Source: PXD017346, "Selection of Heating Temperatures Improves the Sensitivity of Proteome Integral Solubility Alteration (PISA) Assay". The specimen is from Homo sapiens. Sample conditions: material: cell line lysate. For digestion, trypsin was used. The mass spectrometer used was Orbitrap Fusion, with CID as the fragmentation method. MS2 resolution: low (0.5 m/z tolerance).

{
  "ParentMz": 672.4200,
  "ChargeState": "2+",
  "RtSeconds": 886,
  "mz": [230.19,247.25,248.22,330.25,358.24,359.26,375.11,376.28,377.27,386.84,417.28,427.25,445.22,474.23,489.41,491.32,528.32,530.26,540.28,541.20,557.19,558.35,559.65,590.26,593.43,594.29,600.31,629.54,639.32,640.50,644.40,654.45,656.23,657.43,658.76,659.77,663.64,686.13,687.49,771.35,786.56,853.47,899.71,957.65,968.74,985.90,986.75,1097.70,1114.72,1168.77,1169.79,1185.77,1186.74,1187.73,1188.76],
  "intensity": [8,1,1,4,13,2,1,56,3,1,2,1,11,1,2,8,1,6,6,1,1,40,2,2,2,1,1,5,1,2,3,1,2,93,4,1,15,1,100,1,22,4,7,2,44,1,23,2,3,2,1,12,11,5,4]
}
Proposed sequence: (+229.16)-QSLVPVDK(+229.16) [0.99]
Precursor mass error: +2.1 ppm
Intensity explained: 82%
Backbone bonds with an ion: 6 of 7
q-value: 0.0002
Protein's organism: Homo sapiens
Precursor neutral mass: 1342.825 Da
Residues whose order the peaks leave open: P5-V6
What each peak is: 687.49 -> y4, 657.43 -> b4, 376.28 -> y1, 968.74 -> b7, 558.35 -> b3, 986.75 -> y7, 786.56 -> y5, 663.64 -> p-H2O++, 358.24 -> b1, 445.22 -> b2, 491.32 -> y2, 899.71 -> y6, 530.26 -> a3, 540.28 -> b3-H2O, 853.47 -> b6, 330.25 -> a1, 377.27 -> y1 iso1, 541.20 -> b3-H2O iso1